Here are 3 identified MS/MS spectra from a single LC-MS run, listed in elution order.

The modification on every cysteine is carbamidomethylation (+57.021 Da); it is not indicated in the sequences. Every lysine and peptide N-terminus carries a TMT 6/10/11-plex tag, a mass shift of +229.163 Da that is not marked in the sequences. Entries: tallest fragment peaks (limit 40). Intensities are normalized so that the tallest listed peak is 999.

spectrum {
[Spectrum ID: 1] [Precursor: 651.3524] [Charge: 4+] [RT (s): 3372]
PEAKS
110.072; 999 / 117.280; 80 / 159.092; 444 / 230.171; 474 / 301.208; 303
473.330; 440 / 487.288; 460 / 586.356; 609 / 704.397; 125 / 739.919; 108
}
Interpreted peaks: [(110.072, "H immonium"), (586.356, "b3"), (230.171, "tag ion"), (487.288, "b2"), (159.092, "W immonium"), (473.330, "y2"), (301.208, "b1"), (704.397, "y8(2+)"), (739.919, "y9(2+)")]
Rank 1: AWVWNTHADFADEKPK, 90%

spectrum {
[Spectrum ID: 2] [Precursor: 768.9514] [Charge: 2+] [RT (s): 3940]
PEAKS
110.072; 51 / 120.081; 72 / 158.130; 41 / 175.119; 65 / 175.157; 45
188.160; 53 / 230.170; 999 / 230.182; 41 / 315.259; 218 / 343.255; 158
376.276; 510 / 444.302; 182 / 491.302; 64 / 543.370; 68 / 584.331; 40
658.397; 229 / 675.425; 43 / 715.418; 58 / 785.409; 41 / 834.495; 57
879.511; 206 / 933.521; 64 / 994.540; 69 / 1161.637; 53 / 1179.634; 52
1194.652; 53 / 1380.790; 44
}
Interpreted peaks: [(230.170, "tag ion"), (376.276, "y1"), (658.397, "b4"), (315.259, "a1"), (879.511, "y6"), (444.302, "b2"), (343.255, "b1"), (120.081, "F immonium"), (994.540, "y7"), (543.370, "b3"), (491.302, "y2"), (933.521, "b7"), (715.418, "b5"), (1161.637, "b9"), (1194.652, "y9"), (675.425, "y4")]
Rank 1: LTVDGFAIDK, 99%

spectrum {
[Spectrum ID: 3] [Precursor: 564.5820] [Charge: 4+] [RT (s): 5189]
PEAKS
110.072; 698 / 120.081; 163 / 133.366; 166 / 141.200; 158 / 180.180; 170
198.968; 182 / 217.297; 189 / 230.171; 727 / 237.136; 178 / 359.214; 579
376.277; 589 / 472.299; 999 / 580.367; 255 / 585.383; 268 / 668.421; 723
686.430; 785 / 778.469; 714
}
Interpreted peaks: [(472.299, "b2"), (686.430, "b4"), (230.171, "tag ion"), (668.421, "b4-H2O"), (778.469, "y5"), (110.072, "H immonium"), (376.277, "y1"), (359.214, "b1"), (585.383, "b3"), (580.367, "y3"), (237.136, "internal VH"), (120.081, "F immonium")]
Rank 1: EILTVLQSVHQPTGFK, 90%

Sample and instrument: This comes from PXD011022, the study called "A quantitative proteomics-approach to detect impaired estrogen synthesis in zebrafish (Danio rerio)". The sample is from Danio rerio. Conditions of this sample: material: testis; time: 21 days exposure. The protease here was trypsin. These spectra were measured on Q Exactive.